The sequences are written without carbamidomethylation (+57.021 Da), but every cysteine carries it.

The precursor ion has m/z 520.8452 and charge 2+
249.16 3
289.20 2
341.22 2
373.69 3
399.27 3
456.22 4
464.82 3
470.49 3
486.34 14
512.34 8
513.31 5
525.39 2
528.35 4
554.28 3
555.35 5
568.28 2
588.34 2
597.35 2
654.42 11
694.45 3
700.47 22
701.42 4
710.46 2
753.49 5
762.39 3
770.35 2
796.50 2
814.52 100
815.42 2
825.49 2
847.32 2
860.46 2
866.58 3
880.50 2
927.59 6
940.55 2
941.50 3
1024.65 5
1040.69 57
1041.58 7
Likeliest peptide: LLNK(hib)VVLR
Est. probability: 90%
Modifications: hydroxyisobutyrylation on K4; Molecular formula: C48H89N13O12; Monoisotopic mass: 1039.6754 Da; Mass error: +0.5 ppm; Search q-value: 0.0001; Source protein: Cell division cycle and apoptosis regulator protein 1 (Ccar1, Q8CH18); Taxon: Mus musculus; Measured neutral mass: 1039.676 Da; Residues whose order the peaks leave open: none
Peak identities: y4+ = 486.34 | y5+ = 700.47 | y6+ = 814.52 | y7+ = 927.59 | b3+ = 341.22 | b4+ = 555.35 | b5+ = 654.42 | b6+ = 753.49 | b7+ = 866.58 | precursor+ = 1040.69

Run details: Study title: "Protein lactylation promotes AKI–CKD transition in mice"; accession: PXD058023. Source species: Mus musculus. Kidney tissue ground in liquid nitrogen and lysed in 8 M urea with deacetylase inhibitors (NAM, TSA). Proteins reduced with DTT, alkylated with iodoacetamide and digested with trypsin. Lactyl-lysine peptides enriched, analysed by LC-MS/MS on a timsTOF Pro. Recorded for this sample: material: kidney. enzyme=trypsin. The spectra were recorded on timsTOF Pro. Charge deconvolution was applied to those fragments whose charge was readable.